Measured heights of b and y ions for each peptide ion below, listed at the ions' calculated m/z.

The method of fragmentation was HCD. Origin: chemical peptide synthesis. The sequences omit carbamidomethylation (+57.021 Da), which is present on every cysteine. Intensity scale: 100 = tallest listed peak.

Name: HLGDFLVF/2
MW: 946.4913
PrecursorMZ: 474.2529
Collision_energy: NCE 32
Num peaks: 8
166.086 79 y1
251.150 28 b2
265.155 15 y2
308.172 2 b3
423.199 23 b4
570.267 94 b5
683.351 100 b6
782.420 19 b7

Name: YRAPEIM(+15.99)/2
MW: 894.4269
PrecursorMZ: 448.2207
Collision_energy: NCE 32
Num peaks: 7
166.053 63 y1
279.137 12 y2
309.156 4 b5(2+)
320.172 8 b2
391.209 11 b3
617.304 100 b5
730.388 22 b6

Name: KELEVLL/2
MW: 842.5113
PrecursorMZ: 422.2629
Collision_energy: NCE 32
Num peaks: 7
132.102 95 y1
245.186 25 y2
258.145 23 b2
371.229 27 b3
500.271 43 b4
599.340 100 b5
712.424 22 b6